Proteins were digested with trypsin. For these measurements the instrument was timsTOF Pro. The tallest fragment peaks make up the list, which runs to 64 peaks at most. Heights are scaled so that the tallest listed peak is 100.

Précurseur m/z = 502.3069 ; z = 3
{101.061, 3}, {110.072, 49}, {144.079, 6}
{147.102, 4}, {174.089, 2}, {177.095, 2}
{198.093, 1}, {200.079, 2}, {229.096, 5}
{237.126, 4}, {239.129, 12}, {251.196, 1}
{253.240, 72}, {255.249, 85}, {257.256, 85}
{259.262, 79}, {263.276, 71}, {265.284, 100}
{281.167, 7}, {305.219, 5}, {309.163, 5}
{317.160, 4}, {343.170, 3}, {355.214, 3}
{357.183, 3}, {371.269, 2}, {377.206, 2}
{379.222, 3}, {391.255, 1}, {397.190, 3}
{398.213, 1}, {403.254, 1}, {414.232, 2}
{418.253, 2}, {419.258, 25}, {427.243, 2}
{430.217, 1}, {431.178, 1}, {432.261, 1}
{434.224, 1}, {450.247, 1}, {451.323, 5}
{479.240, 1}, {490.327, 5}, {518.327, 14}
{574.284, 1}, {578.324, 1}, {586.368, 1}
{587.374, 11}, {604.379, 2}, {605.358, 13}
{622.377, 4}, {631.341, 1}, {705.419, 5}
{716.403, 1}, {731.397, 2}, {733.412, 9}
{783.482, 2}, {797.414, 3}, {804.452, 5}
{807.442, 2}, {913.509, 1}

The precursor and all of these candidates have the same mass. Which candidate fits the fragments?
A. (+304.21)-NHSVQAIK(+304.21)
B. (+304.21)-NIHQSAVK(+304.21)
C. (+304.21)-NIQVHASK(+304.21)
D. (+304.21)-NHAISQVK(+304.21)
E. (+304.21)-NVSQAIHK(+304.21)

Selected: E, (+304.21)-NVSQAIHK(+304.21).

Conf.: confident
Labelled peaks:
y1+: 451.323
b1+: 419.258
b2+: 518.327
b3+: 605.358
b4+: 733.412
b5+: 804.452
a2+: 490.327
a4+: 705.419
immonium H: 110.072